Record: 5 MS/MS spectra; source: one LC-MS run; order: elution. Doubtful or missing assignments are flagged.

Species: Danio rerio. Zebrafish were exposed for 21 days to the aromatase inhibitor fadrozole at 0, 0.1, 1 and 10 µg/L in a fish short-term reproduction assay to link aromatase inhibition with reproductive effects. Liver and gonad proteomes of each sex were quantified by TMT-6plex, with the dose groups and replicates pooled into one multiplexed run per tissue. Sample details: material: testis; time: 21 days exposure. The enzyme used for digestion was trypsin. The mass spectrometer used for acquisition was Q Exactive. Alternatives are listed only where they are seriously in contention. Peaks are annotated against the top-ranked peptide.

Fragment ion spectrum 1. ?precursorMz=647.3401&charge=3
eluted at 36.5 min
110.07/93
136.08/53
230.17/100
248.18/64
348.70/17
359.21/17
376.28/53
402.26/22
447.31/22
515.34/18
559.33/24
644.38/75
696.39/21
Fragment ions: 376.28 = y1+, 447.31 = y2+, 359.21 = b1+, 559.33 = b3+, 696.39 = b4+, 348.70 = b4++, 644.38 = y4-NH3+, 110.07 = immonium H, 136.08 = immonium Y, 230.17 = tag ion
Rank 1: (+229.16)-EISHYFSADDVAK(+229.16) (0.90)
Cleavages seen: 5 of 12

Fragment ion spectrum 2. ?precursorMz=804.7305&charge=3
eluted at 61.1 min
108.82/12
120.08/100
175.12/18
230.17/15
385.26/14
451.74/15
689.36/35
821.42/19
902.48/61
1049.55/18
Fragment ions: 175.12 = y1+, 385.26 = y3+, 821.42 = y7+, 689.36 = b5+, 902.48 = b7+, 1049.55 = b8+, 120.08 = immonium F, 230.17 = tag ion
Rank 1: (+229.16)-VGSSENVFVEAQDYSGEPLR (0.90)
Cleavages seen: 6 of 19

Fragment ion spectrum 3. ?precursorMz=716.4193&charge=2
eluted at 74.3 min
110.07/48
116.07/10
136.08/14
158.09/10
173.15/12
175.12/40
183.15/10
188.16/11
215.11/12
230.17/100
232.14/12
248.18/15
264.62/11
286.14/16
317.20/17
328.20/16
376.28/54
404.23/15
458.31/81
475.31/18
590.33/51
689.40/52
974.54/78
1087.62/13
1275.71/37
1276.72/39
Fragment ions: 175.12 = y1+, 232.14 = y2+, 458.31 = y4+, 317.20 = b1+, 404.23 = b2+, 590.33 = b4+, 689.40 = b5+, 974.54 = b8+, 1087.62 = b9+, 158.09 = y1-NH3+, 215.11 = y2-NH3+, 328.20 = y3-NH3+, 475.31 = a3+, 286.14 = int. IGD, 230.17 = tag ion
Rank 1: (+229.16)-SSVSVIGDILGR (0.60); or (+229.16)-SSVSVLGDILGR (0.40)

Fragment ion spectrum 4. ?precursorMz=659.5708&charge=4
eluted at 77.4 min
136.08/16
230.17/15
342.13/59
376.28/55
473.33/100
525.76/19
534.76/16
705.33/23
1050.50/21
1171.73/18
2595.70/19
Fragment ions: 376.28 = y1+, 473.33 = y2+, 534.76 = b8++, 705.33 = b11++, 1050.50 = b8-H2O+, 525.76 = b8-H2O++, 342.13 = int. PED, 136.08 = immonium Y, 230.17 = tag ion
Rank 1: (+229.16)-DAHGDEITPEDVMSAAMYPK(+229.16) (0.60)

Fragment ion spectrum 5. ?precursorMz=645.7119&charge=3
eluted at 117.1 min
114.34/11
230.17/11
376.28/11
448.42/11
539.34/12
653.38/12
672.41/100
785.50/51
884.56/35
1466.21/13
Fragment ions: 376.28 = y1+, 539.34 = y2+, 653.38 = y3+, 672.41 = b4+, 785.50 = b5+, 884.56 = b6+, 230.17 = tag ion
Rank 1: (+229.16)-TILDLVQQAANYK(+229.16) (0.99)
Cleavages seen: 6 of 12